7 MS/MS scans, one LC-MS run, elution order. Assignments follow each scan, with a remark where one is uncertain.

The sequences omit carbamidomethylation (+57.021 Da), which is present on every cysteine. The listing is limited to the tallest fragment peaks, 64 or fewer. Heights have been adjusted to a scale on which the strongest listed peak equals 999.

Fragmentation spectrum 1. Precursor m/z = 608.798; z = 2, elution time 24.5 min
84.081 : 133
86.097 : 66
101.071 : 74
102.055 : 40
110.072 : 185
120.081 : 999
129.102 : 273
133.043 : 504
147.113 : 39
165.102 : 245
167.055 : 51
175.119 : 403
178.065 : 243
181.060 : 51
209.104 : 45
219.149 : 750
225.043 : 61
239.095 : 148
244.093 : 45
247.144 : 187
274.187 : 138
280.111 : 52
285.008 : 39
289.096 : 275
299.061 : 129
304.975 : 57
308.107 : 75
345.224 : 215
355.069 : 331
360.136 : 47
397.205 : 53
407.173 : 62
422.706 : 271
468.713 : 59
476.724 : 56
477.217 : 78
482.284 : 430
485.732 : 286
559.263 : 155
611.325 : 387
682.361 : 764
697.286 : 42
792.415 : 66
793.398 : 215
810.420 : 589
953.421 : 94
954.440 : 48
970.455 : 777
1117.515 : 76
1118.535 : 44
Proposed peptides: {"VFCQAEHAVR": 0.75}
Precursor neutral mass: 1215.581 Da
Explained peaks:
ion	m/z
Q immonium	101.07
E immonium	102.06
H immonium	110.07
F immonium	120.08
C(cam) immonium	133.04
y(1)	175.12
HA internal	209.10
a(2)	219.15
b(2)	247.14
y(2)	274.19
FC-CO internal	280.11
CQ internal	289.10
FC internal	308.11
y(3)	345.22
CQA internal	360.14
y(7)-NH3²⁺	397.21
b(3)	407.17
y(8)-H2O²⁺	476.72
y(8)-NH3²⁺	477.22
y(4)	482.28
y(8)²⁺	485.73
y(9)²⁺	559.26
y(5)	611.33
y(6)	682.36
y(7)-H2O	792.42
y(7)-NH3	793.40
y(7)	810.42
y(8)-NH3	953.42
y(8)	970.46
y(9)	1117.52

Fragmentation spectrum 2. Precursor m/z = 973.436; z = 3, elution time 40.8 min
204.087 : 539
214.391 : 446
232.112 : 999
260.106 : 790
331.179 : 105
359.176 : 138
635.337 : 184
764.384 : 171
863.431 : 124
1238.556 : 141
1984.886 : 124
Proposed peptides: {"CVVSEATGKPTCVCEGCSAVEAQSTTK at M+2": 0.60}
Precursor neutral mass: 2917.286 Da (M+2 peak)
Explained peaks:
ion	m/z
a(2)	232.11
b(2)	260.11
a(3)	331.18
b(3)	359.18
y(6)	635.34
y(7)	764.38
y(8)	863.43
y(12)	1238.56

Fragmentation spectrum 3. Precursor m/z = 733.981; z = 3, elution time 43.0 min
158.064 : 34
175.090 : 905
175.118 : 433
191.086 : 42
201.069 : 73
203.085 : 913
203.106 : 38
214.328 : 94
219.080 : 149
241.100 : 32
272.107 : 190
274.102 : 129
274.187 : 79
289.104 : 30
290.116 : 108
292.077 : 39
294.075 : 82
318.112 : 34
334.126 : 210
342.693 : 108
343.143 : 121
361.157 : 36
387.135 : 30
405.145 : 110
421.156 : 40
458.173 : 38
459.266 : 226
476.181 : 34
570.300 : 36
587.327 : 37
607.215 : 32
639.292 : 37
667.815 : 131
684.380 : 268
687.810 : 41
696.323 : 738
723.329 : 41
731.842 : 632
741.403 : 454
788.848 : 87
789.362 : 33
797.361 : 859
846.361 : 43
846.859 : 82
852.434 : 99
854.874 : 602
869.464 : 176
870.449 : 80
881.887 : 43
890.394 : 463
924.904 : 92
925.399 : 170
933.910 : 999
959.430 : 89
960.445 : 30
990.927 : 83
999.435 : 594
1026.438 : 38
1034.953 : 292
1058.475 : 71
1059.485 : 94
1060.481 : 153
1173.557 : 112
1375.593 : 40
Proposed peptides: no confident match
Precursor neutral mass: 2198.921 Da

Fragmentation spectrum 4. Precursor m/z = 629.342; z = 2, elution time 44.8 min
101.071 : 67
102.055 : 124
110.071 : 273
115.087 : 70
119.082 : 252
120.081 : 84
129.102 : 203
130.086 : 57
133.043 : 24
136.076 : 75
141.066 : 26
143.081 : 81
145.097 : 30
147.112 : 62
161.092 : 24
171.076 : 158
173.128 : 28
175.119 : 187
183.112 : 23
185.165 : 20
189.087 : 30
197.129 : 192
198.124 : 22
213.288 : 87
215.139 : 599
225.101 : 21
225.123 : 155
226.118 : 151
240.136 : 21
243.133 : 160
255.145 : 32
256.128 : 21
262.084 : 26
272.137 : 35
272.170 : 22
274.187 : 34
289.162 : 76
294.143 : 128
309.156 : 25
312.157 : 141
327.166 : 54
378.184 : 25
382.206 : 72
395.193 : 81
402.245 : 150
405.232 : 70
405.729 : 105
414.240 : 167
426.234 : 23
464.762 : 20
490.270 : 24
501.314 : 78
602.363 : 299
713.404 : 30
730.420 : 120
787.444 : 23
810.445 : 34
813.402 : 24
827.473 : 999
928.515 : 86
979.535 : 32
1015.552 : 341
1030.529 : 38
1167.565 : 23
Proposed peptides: {"ELSTPQTVINR": 0.99}
Share of listed intensity explained: 67%
From protein: Sushi, von Willebrand factor type A, EGF and pentraxin domain-containing protein 1 (DPMN_153634, A0A9D4FP90)
Residues: 175-185
Precursor neutral mass: 1256.669 Da
Specificity: one end was not made by the enzyme
Explained peaks:
ion	m/z
Q immonium	101.07
a(1)	102.06
ST-CO internal	161.09
ST-H2O internal	171.08
y(1)	175.12
ST internal	189.09
PQ-CO internal	198.12
a(2)	215.14
b(2)-H2O	225.12
PQ internal	226.12
b(2)	243.13
y(2)-NH3	272.14
y(2)	289.16
TPQ-H2O internal	309.16
b(3)-H2O	312.16
TPQ internal	327.17
y(3)	402.25
y(7)-H2O²⁺	405.23
y(7)-NH3²⁺	405.73
y(7)²⁺	414.24
PQTV internal	426.23
y(8)²⁺	464.76
y(4)	501.31
y(5)	602.36
y(6)	730.42
y(7)-NH3	810.45
y(7)	827.47
y(8)	928.52
y(9)	1015.55

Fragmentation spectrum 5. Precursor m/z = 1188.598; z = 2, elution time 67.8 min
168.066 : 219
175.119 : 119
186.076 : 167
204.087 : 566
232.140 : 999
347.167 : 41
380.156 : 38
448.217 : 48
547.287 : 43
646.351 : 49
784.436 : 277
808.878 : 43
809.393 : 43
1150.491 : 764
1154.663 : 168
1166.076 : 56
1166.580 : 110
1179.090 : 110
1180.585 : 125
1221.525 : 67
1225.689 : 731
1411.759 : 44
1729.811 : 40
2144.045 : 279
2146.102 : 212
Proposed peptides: {"MFTAANGDRADAPNIAIVVTDGR at M+1": 0.99}
Share of listed intensity explained: 71%
From protein: Uncharacterized protein (DPMN_176532, A0A9D4E9N2)
Residues: 794-816
Precursor neutral mass: 2375.181 Da (M+1 peak)
Explained peaks:
ion	m/z
y(1)	175.12
y(2)	232.14
y(3)	347.17
y(4)	448.22
y(5)	547.29
y(6)	646.35
y(15)²⁺	784.44
b(16)²⁺	808.88
b(11)	1150.49
y(11)	1154.66
precursor-H2O²⁺	1179.09
b(12)	1221.53
y(12)	1225.69
y(14)	1411.76
b(17)	1729.81
b(21)	2144.05

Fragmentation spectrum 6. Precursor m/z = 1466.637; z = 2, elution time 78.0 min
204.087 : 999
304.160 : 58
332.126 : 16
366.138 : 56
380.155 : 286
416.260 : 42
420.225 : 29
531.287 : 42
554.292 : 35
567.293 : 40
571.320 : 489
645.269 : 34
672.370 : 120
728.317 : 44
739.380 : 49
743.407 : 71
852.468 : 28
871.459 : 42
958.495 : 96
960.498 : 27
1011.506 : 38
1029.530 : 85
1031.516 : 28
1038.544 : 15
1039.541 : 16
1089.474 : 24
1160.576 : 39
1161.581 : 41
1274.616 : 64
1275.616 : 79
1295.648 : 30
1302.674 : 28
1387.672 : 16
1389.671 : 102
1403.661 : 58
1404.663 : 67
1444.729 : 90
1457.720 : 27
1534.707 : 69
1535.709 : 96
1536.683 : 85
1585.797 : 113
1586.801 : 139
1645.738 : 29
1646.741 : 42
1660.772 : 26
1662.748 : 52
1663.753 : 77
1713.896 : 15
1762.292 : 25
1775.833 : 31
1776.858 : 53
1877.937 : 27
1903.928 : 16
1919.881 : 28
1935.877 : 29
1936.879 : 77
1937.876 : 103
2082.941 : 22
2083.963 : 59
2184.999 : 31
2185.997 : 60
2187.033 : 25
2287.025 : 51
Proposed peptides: {"AMEAGGQTTFCLQM[Oxidation]ENMASQASPGIER at M+1": 0.75, "AMEAGGQTTFCLQMENM[Oxidation]ASQASPGIER at M+1": 0.15}
From protein: Alpha-2-macroglobulin (DPMN_107739, A0A9D4K7I7)
Residues: 33-59
Precursor neutral mass: 2931.259 Da (M+1 peak)
Explained peaks for the first candidate:
ion	m/z
y(2)	304.16
b(3)	332.13
y(5)-NH3	554.29
y(5)	571.32
b(7)	645.27
b(8)-H2O	728.32
y(14)	1536.68
y(15)-H2O	1646.74
y(17)	1937.88
y(19)	2186.00
y(20)	2287.03

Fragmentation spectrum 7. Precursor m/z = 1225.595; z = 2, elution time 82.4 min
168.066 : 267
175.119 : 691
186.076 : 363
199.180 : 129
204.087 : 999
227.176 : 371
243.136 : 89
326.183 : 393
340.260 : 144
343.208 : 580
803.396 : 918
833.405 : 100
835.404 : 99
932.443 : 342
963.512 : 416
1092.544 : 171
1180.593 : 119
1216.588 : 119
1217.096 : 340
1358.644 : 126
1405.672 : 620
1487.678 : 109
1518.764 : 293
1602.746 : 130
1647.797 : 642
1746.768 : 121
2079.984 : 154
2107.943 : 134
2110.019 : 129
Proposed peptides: {"LILYYDEIPSEEVCVYVPAR and a sodium ion in place of a proton (+21.982 Da), position not fixed by the fragments": 0.90}
From protein: Alpha-macroglobulin receptor-binding domain-containing protein (DPMN_108714, A0A9D4K9B6)
Residues: 251-270
Precursor neutral mass: 2449.175 Da
Explained peaks:
ion	m/z
y(1)	175.12
a(2)	199.18
b(2)	227.18
EI internal	243.14
y(3)-NH3	326.18
b(3)	340.26
y(3)	343.21
b(6)	803.40
b(7)	932.44
y(8)	963.51
y(9)	1092.54
precursor-H2O²⁺	1216.59
precursor-NH3²⁺	1217.10
b(11)	1358.64
y(12)	1405.67
b(12)	1487.68
y(13)	1518.76
y(14)	1647.80
b(14)	1746.77

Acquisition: The sample originates from Dreissena polymorpha. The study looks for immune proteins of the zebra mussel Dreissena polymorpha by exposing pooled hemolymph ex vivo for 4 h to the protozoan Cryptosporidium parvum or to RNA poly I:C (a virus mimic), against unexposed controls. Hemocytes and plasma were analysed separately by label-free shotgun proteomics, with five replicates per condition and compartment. Proteolysis was carried out with trypsin. The peptides were measured on Q Exactive HF.